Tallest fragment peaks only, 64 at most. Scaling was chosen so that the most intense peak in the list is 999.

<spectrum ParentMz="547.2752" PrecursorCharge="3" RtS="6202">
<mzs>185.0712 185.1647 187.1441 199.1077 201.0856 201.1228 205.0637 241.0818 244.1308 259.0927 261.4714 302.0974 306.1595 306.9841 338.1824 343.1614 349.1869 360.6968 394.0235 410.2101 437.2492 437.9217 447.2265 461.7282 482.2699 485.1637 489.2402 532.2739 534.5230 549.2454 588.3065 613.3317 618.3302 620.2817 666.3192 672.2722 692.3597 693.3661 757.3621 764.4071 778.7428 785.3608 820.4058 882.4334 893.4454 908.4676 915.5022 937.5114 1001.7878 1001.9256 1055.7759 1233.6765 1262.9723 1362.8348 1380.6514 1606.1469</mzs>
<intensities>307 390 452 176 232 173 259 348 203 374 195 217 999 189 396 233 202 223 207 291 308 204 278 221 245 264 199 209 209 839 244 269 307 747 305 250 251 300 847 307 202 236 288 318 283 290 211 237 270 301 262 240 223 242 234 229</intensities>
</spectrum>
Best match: KIDFSQTSLAGADMR
Match confidence: probable, 90%
Modified residues: none | Precursor error: +0.1 ppm | Backbone bonds with an ion: 4 of 14 | Source protein: Pentapeptide repeat family protein (CT0918, Q8KDX6) | Position in protein: 24-38 | Species: Chlorobaculum tepidum | Measured neutral mass: 1638.804 Da | Stretches of unproven order: K1-T7, S8-L9, G11-D13, M14-R15
Marked peaks: 244.13 -> b4-NH3 2+; 306.16 -> y2; 549.25 -> y5; 620.28 -> y6; 820.41 -> b7

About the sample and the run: The sample material stems from Chlorobaculum tepidum TLS. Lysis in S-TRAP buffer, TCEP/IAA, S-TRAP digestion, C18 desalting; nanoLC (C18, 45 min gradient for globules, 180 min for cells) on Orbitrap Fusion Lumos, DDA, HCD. The enzyme used for digestion was trypsin. Fragmentation type: HCD.